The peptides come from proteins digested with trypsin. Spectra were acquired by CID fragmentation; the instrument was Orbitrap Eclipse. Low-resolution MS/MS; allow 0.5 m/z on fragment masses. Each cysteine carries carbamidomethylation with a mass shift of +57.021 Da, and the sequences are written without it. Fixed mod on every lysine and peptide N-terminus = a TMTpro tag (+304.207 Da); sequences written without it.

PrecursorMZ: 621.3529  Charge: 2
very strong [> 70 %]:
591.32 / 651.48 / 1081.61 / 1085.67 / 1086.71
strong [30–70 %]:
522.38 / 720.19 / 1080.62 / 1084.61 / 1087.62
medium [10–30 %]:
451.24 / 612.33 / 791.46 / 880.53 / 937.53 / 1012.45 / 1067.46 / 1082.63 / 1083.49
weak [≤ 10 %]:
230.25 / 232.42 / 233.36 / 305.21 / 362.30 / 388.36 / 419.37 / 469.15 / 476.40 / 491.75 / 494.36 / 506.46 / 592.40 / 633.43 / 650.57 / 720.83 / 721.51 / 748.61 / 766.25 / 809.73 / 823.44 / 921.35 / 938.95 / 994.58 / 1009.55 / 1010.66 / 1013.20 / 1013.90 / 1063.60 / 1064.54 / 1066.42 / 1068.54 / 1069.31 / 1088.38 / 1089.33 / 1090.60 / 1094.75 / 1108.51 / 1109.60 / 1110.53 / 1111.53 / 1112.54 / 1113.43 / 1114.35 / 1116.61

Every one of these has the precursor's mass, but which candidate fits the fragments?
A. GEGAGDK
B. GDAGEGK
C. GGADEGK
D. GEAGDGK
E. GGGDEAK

The answer is GGGDEAK, option E. Ion matches (b and y): 5 for A, 4 for B, 6 for C, 5 for D and 12 for E.

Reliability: 99%
Marked peaks:
362.30 b1
419.37 b2
451.24 y1
476.40 b3
522.38 y2
591.32 b4
592.40 b4 isotope
612.33 precursor-H2O++
633.43 y3-H2O
651.48 y3
791.46 b6
823.44 y5
880.53 y6